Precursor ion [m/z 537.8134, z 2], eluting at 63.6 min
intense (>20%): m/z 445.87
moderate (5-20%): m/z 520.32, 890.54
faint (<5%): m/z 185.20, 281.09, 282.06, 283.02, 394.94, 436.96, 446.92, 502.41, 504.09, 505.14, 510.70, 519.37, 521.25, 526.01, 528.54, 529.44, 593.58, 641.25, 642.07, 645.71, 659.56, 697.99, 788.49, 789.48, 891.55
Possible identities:
  AIPSLFLADK (prob. 95%)
Cleavages seen: 1 of 9
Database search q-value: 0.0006
Observed mass: 1073.612 Da
Order not fixed by the main ion series: A1-I2, P3-K10
Matched peaks: 890.54 -> y8; 445.87 -> y8++; 185.20 -> b2; 891.55 -> y8 iso1

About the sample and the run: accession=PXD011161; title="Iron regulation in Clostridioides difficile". The biological material was derived from Clostridioides difficile 050-P50-2011. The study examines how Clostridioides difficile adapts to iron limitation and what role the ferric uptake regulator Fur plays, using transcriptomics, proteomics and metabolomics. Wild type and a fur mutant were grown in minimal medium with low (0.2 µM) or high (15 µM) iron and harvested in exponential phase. Recorded for this sample: material: cells (cytoplasmic proteome); genotype: wild type; treatment: low iron; dose: 0.2 µM iron; time: exponential growth phase; medium: Clostridium difficile minimal medium (CDMM). The enzyme used for digestion was trypsin. Mass spectrometer: LTQ Orbitrap Elite. Fragmentation method: CID. Low-resolution MS/MS; allow 0.5 m/z on fragment masses.